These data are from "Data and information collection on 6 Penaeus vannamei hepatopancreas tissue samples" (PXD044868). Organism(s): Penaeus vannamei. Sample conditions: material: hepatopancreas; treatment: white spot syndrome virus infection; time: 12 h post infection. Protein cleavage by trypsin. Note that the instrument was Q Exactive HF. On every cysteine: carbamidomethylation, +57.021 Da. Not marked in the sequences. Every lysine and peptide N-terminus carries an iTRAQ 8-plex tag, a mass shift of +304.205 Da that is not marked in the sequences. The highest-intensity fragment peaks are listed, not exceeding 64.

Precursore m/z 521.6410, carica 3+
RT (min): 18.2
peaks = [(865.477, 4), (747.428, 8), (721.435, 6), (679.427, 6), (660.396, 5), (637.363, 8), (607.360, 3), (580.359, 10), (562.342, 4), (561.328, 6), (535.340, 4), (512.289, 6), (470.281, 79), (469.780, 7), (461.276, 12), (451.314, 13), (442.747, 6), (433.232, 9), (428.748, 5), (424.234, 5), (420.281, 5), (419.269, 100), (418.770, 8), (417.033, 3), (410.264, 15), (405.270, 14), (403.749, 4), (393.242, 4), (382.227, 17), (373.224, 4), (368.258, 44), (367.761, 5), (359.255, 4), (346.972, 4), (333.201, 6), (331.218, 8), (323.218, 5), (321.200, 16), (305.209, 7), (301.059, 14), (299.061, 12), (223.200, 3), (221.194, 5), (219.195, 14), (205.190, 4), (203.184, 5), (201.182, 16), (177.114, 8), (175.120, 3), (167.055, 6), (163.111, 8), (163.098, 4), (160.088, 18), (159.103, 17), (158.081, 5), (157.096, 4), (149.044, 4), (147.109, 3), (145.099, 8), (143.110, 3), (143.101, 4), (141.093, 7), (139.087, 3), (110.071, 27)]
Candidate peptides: {"QQVSHVEK": "confident, 99%"}
Modifications: only the fixed ones
Precursor mass error: -1.7 ppm
Bond coverage: 6 of 7
Protein's organism: Penaeus vannamei
Order not fixed by the main ion series: Q1-Q2
Peak labels: 451.314 (y1); 580.359 (y2); 679.427 (y3); 561.328 (b2); 660.396 (b3); 747.428 (b4); 442.747 (b5²⁺); 110.071 (imm H)